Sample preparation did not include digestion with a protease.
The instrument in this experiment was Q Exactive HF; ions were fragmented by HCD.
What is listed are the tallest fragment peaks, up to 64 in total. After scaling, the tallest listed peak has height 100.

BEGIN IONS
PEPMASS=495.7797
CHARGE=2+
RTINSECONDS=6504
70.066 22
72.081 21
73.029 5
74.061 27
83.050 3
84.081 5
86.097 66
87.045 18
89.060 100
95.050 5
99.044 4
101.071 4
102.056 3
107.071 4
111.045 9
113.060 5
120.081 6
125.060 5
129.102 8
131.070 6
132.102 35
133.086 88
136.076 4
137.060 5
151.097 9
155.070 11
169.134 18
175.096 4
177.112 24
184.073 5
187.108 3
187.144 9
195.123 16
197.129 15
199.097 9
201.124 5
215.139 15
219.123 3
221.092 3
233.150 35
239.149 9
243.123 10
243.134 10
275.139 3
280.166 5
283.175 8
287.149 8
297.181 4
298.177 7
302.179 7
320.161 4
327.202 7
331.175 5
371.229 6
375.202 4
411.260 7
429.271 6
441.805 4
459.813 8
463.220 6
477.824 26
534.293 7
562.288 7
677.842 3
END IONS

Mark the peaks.
132.10 → y1 +L
233.15 → y2 +T
429.27 → y4 +PV
243.13 → b2 +LE
463.22 → b4 +YG
562.29 → b5 +V
411.26 → y4-18
215.14 → a2
534.29 → a5
280.17 → internal PVT-18
298.18 → internal PVT
320.16 → internal YGV
70.07 → immonium P
72.08 → immonium V
74.06 → immonium T
86.10 → immonium L/I
102.06 → immonium E
136.08 → immonium Y

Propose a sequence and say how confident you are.
* LEYGVPVTL (99%)

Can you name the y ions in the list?
y1, y2 and y4.

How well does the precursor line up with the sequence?
By calculation the m/z is 495.7790, which means an error of +1.5 ppm.